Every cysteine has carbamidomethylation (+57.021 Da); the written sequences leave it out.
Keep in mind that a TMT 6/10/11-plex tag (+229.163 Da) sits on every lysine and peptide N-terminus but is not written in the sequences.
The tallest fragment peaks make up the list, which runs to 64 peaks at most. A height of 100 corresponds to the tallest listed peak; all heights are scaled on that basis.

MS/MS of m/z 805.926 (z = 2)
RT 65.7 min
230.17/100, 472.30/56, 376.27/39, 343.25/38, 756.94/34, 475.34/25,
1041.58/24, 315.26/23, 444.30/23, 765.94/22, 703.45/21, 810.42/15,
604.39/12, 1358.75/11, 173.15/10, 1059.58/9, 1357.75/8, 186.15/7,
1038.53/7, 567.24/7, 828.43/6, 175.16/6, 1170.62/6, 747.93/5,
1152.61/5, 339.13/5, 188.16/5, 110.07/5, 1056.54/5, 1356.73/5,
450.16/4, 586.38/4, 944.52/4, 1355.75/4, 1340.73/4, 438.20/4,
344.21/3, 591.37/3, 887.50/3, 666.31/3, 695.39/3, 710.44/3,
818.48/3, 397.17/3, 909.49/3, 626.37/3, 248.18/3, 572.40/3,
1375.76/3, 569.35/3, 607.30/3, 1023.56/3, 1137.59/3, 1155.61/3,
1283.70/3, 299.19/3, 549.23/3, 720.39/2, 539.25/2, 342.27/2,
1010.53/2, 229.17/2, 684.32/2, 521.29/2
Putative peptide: LEPGS(ph)DVEVK (99%)
Modifications: phosphorylation on S5
Chemical formula: C62[13C]8H118N13[15N]2O25P
Calculated mass: 1609.8370 Da
Bond coverage: 9 of 9
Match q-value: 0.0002
Species: Homo sapiens
Neutral mass: 1609.837 Da
Fragment ions: 376.27 y(1), 475.34 y(2), 604.39 y(3), 703.45 y(4), 818.48 y(5), 343.25 b(1), 472.30 b(2), 569.35 b(3), 626.37 b(4), 586.38 y(3)-18, 887.50 y(6)-98, 944.52 y(7)-98, 1041.58 y(8)-98, 521.29 y(8)-98^2, 1170.62 y(9)-98, 695.39 b(5)-98, 810.42 b(6)-98, 909.49 b(7)-98, 1038.53 b(8)-98, 1137.59 b(9)-98, 315.26 a(1), 444.30 a(2), 756.94 p-98^2, 230.17 intact tag

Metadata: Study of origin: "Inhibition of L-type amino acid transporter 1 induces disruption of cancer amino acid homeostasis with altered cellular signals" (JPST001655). The sample is from Homo sapiens. The proteins had been digested by trypsin. Instrument for these spectra: Q Exactive.